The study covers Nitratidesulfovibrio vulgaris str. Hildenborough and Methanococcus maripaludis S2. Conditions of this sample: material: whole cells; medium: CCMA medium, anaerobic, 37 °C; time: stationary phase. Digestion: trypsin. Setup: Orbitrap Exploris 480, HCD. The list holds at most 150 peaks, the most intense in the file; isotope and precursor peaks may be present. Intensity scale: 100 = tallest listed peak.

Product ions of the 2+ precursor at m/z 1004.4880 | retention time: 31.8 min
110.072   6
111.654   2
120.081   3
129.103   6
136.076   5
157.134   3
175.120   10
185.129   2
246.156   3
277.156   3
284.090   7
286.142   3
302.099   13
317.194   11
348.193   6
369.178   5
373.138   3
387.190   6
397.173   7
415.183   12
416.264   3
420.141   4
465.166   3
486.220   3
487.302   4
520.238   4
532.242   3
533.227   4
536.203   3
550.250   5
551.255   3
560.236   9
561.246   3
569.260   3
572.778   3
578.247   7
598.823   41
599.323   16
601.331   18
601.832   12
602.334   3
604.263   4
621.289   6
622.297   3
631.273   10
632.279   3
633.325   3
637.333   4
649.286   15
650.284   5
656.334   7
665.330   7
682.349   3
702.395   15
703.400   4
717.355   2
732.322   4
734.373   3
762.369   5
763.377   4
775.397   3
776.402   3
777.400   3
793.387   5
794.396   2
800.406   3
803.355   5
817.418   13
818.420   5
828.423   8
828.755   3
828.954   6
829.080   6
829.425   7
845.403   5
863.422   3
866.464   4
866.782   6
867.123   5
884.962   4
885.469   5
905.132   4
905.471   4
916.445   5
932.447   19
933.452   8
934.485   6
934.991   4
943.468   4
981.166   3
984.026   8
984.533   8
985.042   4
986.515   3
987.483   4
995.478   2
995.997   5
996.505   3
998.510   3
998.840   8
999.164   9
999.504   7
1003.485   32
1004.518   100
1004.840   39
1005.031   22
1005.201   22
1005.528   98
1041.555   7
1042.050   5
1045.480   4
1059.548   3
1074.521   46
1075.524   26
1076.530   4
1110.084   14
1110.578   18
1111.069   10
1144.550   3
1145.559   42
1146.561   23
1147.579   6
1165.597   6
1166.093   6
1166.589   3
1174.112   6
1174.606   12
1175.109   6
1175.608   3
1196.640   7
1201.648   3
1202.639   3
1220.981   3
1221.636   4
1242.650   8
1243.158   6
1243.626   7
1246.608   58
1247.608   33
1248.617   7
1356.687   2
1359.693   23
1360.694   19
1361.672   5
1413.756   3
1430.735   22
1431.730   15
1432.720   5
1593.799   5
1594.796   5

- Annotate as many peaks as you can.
  175.120  y1+ +R
246.156  y2+ +A
317.194  y3+ +A
416.264  y4+ +V
487.302  y5+ +A
702.395  y7+ +SQ
817.418  y8+ +D
932.447  y9+ +D
1074.521  y11+ +AA
1145.559  y12+ +A
1246.608  y13+ +T
1359.693  y14+ +L
1430.735  y15+ +A
1593.799  y16+ +Y
302.099  b3+ +EGD
415.183  b4+ +L
578.247  b5+ +Y
649.286  b6+ +A
762.369  b7+ +L
863.422  b8+ +T
284.090  b3-H2O+
397.173  b4-H2O+
560.236  b5-H2O+
631.273  b6-H2O+
845.403  b8-H2O+
916.445  b9-H2O+
987.483  b10-H2O+
387.190  a4+
550.250  a5+
621.289  a6+
734.373  a7+
995.478  p-H2O++
277.156  int. LY
286.142  int. GDL
348.193  int. LYA
373.138  int. AADD
136.076  imm. Y
551.255  a5+ M+1
622.297  a6+ M+1
632.279  b6-H2O+ M+1
650.284  b6+ M+1
703.400  y7+ M+1
763.377  b7+ M+1
818.420  y8+ M+1
933.452  y9+ M+1
1075.524  y11+ M+1
1076.530  y11+ M+2
1146.561  y12+ M+1
1247.608  y13+ M+1
1248.617  y13+ M+2
1360.694  y14+ M+1
1431.730  y15+ M+1
1594.796  y16+ M+1

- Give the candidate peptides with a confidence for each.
  EGDLYALTAAADDSQAVAAR
Certainty: 0.99
Likely co-fragmented peptide: ALDDLHQHDVVIGPANDGGYYLIGFRR (3+, m/z 1004.52): b2+ 185.129, b6+ 665.330, b7+ 793.387, b9+ 1045.480, b10+ 1144.550, y10+ 1201.648, b12+ 1356.687